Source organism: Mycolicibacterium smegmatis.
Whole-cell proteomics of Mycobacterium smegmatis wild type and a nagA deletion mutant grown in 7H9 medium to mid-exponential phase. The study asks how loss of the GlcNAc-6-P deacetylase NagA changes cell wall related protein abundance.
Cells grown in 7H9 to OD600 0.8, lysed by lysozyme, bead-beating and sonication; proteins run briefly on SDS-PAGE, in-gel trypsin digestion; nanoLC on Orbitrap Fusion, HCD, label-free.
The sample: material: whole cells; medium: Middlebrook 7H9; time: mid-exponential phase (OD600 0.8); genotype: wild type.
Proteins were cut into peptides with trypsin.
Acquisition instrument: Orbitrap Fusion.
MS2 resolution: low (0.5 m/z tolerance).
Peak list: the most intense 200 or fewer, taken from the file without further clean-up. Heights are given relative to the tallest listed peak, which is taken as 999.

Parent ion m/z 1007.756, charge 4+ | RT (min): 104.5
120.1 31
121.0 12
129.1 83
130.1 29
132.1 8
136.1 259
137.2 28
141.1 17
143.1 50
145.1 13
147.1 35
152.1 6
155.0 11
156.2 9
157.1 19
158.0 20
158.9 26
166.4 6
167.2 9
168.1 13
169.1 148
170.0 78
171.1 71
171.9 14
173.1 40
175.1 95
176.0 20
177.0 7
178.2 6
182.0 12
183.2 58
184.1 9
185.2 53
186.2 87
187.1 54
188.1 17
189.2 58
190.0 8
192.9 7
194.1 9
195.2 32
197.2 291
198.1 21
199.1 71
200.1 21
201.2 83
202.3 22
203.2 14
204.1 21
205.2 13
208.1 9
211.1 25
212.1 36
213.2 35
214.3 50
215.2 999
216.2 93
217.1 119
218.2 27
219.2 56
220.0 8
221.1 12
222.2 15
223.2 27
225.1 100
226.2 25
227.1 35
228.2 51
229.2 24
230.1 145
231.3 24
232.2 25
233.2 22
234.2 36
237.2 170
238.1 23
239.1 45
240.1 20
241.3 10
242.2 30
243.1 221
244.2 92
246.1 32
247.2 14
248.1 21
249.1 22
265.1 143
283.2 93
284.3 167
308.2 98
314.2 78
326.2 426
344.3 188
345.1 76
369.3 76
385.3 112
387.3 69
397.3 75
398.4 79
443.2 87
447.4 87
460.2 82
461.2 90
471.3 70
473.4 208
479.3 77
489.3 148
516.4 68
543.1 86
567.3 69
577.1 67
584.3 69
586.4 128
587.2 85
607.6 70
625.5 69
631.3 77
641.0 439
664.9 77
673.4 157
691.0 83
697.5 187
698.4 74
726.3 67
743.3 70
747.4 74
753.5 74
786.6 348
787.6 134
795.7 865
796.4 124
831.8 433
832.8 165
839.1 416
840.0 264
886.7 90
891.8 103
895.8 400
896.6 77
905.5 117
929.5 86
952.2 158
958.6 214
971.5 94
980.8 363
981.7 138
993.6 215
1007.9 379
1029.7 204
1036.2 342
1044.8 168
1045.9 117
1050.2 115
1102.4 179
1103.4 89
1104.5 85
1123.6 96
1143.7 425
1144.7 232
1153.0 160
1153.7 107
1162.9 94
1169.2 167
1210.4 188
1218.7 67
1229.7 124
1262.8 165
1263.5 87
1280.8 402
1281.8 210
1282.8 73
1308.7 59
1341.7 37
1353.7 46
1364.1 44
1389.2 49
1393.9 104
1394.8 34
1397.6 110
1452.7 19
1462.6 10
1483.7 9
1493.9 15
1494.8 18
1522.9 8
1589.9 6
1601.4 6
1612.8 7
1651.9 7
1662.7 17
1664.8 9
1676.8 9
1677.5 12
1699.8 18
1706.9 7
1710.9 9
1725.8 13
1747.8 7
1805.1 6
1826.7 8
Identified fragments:
120.1	Imm-F
136.1	Imm-Y
175.1	y(1)
215.2	a(2)
228.2	y(2)-H2O
243.1	b(2)
326.2	b(3)-H2O
344.3	b(3)
398.4	y(4)-H2O
473.4	y(5)
489.3	b(4)-H2O
586.4	y(6)
641.0	y(13)(2+)
673.4	y(7)
697.5	y(14)(2+)
786.6	y(8)
787.6	y(8) iso1
795.7	y(16)(2+)
839.1	y(17)(2+)
895.8	y(18)(2+)
952.2	y(19)(2+)
958.6	y(10)
980.8	y(20)(2+)
1029.7	y(11)
1044.8	y(21)(2+)
1102.4	y(22)(2+)
1143.7	y(12)
1144.7	y(12) iso1
1153.0	y(23)(2+)
1210.4	y(24)(2+)
1262.8	y(36)(3+) or y(13)-H2O
1280.8	y(13)
1281.8	y(13) iso1
1393.9	y(14)
1394.8	y(14) iso1
1397.6	y(28)(2+)
What it could be:
1) EITYYDAEHLGFAVDTDQGLLSPVIHNAGDLSLGGLAR (99%)
Modified residues: none
Intensity explained: 47%
Backbone bonds with an ion: 22 of 37
Taxon: Mycolicibacterium smegmatis
Observed mass: 4026.995 Da
Order not fixed by the main ion series: E1-I2, Y4-L10, G11-V14, P23-V24, G29-D30, G34-A37